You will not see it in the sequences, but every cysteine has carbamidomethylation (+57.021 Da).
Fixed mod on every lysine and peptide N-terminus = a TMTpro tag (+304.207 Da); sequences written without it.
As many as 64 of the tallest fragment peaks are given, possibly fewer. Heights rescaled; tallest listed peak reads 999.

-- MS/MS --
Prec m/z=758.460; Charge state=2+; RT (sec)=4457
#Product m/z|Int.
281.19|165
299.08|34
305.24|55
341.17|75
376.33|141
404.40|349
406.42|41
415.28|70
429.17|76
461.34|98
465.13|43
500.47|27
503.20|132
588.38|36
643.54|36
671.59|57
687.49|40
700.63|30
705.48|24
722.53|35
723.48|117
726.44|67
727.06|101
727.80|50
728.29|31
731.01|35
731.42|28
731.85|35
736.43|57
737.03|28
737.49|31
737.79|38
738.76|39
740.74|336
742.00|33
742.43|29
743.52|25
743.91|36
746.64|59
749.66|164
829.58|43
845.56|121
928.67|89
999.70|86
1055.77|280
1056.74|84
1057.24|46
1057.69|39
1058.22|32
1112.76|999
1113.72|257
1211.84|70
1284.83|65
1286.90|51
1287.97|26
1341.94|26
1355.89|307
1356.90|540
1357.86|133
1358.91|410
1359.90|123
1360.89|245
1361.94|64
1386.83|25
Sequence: VGPISAVAITAGR
P(correct): 99%
Modifications: only the fixed ones | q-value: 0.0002 | Protein's organism: Homo sapiens | Measured neutral mass: 1514.905 Da | Order not fixed by the main ion series: P3-I4, S5-A6, I9-A11
Annotation: y6 at 588.38 | y7 at 687.49 | y9 at 845.56 | y11 at 1055.77 | y12 at 1112.76 | b2 at 461.34 | b4 at 671.59 | b6 at 829.58 | b7 at 928.67 | b8 at 999.70 | b11 at 1284.83 | b12 at 1341.94 | a1 at 376.33 | a4 at 643.54 | b1 or y4 at 404.40 | p-18^2 at 749.66 | y11 iso1 at 1056.74 | y12 iso1 at 1113.72

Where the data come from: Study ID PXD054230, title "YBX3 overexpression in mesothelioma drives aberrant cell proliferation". The sample originates from Homo sapiens. Recorded for this sample: material: cultured cells; extract: OOPS interface (RNA-bound proteins); mixed conditions: mesothelioma patient-derived cell lines 7T, 8T, 13T and healthy primary control cells. Proteins were cut into peptides with trypsin. Spectra were acquired by CID fragmentation; the instrument was Orbitrap Fusion Lumos. MS2 resolution: low (0.5 m/z tolerance).